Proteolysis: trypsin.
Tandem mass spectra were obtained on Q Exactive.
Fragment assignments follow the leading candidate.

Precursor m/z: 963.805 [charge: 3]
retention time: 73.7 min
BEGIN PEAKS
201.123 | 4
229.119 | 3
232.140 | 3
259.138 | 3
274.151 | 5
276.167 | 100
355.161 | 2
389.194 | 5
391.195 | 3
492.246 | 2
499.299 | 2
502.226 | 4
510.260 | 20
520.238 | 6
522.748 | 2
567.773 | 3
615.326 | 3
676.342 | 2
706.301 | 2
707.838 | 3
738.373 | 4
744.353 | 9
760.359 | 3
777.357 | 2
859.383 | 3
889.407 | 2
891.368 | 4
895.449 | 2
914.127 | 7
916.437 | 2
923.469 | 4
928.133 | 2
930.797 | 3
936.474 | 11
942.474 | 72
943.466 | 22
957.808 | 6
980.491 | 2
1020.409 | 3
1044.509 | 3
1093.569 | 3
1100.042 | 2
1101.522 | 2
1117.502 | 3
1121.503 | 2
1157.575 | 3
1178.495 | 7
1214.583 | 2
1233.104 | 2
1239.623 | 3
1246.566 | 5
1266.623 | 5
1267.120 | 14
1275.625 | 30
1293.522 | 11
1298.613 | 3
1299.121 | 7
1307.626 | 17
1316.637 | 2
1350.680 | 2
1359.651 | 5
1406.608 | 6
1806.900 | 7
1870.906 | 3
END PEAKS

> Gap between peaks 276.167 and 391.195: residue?
The residue matching the gap of 115.028 is aspartate (D), residue mass 115.027.

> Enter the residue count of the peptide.
Length: 23 residues.

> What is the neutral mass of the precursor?
Evaluating 3 × (m/z − 1.00728) gives 2888.393 Da.

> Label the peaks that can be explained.
| m/z | ion |
|---|---|
| 276.167 | y2 +TR |
| 391.195 | y3 +D |
| 274.151 | y4++ +R |
| 676.342 | y5 +E |
| 389.194 | y6++ +T |
| 510.260 | y8++ +LE |
| 567.773 | y9++ +D |
| 738.373 | y12++ +VLE |
| 923.469 | y15++ +LQE |
| 1246.566 | y20++ |
| 916.437 | b7 |
| 522.748 | b8++ +Q |
| 1157.575 | b9 +L |
| 707.838 | b11++ +QE |
| 1870.906 | b15 |
| 1307.626 | b21++ |
| 259.138 | y2-NH3 |
| 760.359 | y6-NH3 |
| 889.407 | y7-NH3 |
| 1117.502 | y9-NH3 |
| 1359.651 | y11-NH3 |
| 1100.042 | y18-NH3++ |
| 1214.583 | y20-CH4SO++ |
| 980.491 | b8-CH4SO |
| 1350.680 | b11-CH4SO |
| 1806.900 | b15-CH4SO |
| 1298.613 | b21-H2O++ |
| 1299.121 | b21-NH3++ |
| 942.474 | prec-CH4SO+++ |
| 957.808 | prec-H2O+++ |
| 201.123 | int(EV-CO) |
| 229.119 | int(EV) |
| 502.226 | int(TERD) |

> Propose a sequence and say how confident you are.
{"QLREM[+15.9949]QNQLQEVLEDLETERDTR": 0.99}

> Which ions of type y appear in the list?
y2, y3, y4, y5, y6, y8, y9, y12, y15 and y20.

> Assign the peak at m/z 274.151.
The signal at m/z 274.151 is annotated y4++: the last 4 residues (RDTR), charge 2+.

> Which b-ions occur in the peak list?
b7, b8, b9, b11, b15 and b21.

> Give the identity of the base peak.
That peak, m/z 276.167, is y2: the last 2 residues (TR), charge 1+.